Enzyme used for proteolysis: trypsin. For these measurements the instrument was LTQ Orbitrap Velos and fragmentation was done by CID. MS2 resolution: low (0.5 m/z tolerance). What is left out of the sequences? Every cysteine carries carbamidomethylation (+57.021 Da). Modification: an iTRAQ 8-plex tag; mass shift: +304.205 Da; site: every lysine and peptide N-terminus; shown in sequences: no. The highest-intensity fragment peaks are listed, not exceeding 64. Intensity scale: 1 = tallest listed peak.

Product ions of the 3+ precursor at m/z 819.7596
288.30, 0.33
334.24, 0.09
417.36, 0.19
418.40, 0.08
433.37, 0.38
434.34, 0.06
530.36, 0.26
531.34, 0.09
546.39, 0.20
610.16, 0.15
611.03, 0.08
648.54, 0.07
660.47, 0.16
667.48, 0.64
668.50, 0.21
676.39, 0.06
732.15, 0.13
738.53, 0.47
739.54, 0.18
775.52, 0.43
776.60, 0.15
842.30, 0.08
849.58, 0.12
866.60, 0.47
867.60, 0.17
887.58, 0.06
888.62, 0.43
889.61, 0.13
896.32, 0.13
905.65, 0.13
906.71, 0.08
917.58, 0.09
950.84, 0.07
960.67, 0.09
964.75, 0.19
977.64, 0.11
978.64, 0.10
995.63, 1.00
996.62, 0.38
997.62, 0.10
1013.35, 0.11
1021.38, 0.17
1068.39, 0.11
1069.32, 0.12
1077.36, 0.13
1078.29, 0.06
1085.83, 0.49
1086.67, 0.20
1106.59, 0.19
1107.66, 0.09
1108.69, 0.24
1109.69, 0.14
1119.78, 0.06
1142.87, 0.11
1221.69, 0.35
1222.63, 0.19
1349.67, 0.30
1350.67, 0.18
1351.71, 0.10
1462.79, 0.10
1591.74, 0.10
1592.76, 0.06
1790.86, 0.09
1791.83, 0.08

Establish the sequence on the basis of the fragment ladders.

Precursor neutral mass is 2456.257 Da (m/z 819.7596, charge state 3+).

We read the y series from the C-terminus, starting from water plus a proton (19.018):
y2 288.30: +269.28 = maybe L/I + R; order not shown
y3 417.36: +129.06 = E
y4 530.36: +113.00 = L/I
y5 667.48: +137.12 = H
y6 738.53: +71.05 = A
y7 866.60: +128.07 = Q
y8 995.63: +129.03 = E
y9 1108.69: +113.06 = L/I
What is left from the last y ion to MH+: 1348.57 = an open gap

In the b series, reading runs from the N-terminus and begins at a proton (1.007):
b1 433.37: +432.36 = Q with the terminal +304.21
b3 660.47: +227.10 = maybe A + R, or L/I + N, or Q + V; order not shown
b4 775.52: +115.05 = D
b5 888.62: +113.10 = L/I
b(n) 1106.59: +217.97 = maybe A + F, or A + M(+15.99), or M + S; order not shown
b(n) 1221.69: +115.10 = D
b(n) 1349.67: +127.98 = Q
b(n) 1462.79: +113.12 = L/I
b(n) 1591.74: +128.95 = E
b(n) 1790.86: +199.12 = maybe A + Q; order not shown

Together the steps give Q[227.10]DL[217.97]DQLEQAHLE[269.28], with each open stretch written as its mass. L stands for leucine or isoleucine, which have the same mass.

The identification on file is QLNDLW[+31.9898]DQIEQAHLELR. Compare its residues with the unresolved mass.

Gap 227.10 -> LN (227.127)
Gap 217.97 -> W[+31.9898] (218.069)
Gap 269.28 -> LR (269.185)
The whole peptide comes to 2456.260 Da, against 2456.257 measured.

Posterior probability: 0.90
Labelled peaks: 288.30 -> y2 +LR | 417.36 -> y3 +E | 530.36 -> y4 +L | 667.48 -> y5 +H | 334.24 -> y5++ | 738.53 -> y6 +A | 866.60 -> y7 +Q | 995.63 -> y8 +E | 1108.69 -> y9 +I | 676.39 -> y11++ +DQ | 842.30 -> y13++ +LW[+31.9898] | 1013.35 -> y16++ +LND | 433.37 -> b1 +Q | 660.47 -> b3 +LN | 775.52 -> b4 +D | 888.62 -> b5 +L | 1106.59 -> b6 +W[+31.9898] | 1221.69 -> b7 +D | 1349.67 -> b8 +Q | 1462.79 -> b9 +I | 732.15 -> b9++ | 1591.74 -> b10 +E | 1790.86 -> b12 +QA | 896.32 -> b12++ | 964.75 -> b13++ +H | 1021.38 -> b14++ +L | 1085.83 -> b15++ +E | 849.58 -> y7-NH3 | 977.64 -> y8-H2O | 610.16 -> y10-H2O++ | 434.34 -> b1 M+1 | 531.34 -> y4 M+1 | 668.50 -> y5 M+1 | 739.54 -> y6 M+1 | 776.60 -> b4 M+1 | 867.60 -> y7 M+1 | 889.61 -> b5 M+1 | 996.62 -> y8 M+1 | 1107.66 -> b6 M+1 | 1109.69 -> y9 M+1 | 1222.63 -> b7 M+1 | 1350.67 -> b8 M+1 | 1592.76 -> b10 M+1 | 1791.83 -> b12 M+1